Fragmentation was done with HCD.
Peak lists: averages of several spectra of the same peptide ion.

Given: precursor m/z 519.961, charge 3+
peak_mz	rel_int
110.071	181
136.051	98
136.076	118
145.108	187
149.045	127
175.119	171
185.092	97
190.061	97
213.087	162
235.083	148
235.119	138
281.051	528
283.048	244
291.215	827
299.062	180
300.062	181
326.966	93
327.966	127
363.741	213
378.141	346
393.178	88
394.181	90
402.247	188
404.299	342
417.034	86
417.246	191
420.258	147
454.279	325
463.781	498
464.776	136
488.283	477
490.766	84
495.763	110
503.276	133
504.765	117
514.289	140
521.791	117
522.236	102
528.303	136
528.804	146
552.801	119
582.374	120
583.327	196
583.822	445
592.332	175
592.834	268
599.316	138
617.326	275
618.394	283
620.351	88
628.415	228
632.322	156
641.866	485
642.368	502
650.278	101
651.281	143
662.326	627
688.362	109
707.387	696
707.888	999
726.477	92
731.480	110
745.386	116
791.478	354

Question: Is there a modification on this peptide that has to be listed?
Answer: Yes. The peptide carries the following: an iTRAQ 4-plex tag on the N-terminus, an iTRAQ 4-plex tag on K7 and an iTRAQ 4-plex tag on K9.

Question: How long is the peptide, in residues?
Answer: Its length is 9 residues.

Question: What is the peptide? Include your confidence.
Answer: (itraq4)-MVQEAEK(itraq4)YK(itraq4)
Confidence in the match: 99%

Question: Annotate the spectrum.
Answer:
136.076  imm Y
145.108  cleaved tag
291.215  y1+
363.741  y3++
454.279  y2+
463.781  y5++
503.276  b3+
514.289  prec-NH3+++
528.303  y6++
528.804  y6++ isotope
552.801  b7++
583.327  y7-H2O++
583.822  y7-NH3++
592.332  y7++
632.322  b4+
641.866  y8++
642.368  y8++ isotope
726.477  y3+